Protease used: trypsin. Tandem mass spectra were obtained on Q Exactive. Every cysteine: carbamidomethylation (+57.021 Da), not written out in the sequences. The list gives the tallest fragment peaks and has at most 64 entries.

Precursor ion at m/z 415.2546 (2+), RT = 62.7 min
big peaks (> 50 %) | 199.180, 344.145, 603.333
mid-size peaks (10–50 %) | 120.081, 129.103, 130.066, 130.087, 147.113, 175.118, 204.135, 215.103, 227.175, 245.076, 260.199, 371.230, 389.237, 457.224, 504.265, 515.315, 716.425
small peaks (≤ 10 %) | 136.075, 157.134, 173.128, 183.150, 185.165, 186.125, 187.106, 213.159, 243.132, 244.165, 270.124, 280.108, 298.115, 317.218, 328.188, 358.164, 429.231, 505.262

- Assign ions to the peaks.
  147.113 = y1 +K | 260.199 = y2 +L | 389.237 = y3 +E | 504.265 = y4 +D | 603.333 = y5 +V | 716.425 = y6 +I | 227.175 = b2 +II | 129.103 = y1-H2O | 130.087 = y1-NH3 | 371.230 = y3-H2O | 199.180 = a2 | 185.165 = IV-CO internal | 187.106 = VD-CO internal | 213.159 = IV internal | 215.103 = VD internal | 243.132 = EL internal | 245.076 = DE internal | 328.188 = IVD internal | 344.145 = VDE internal

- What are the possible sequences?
  IIVDELK
Confidence in the match: 99%

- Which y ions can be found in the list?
  y1, y2, y3, y4, y5 and y6.

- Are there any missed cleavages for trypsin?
  No missed cleavages.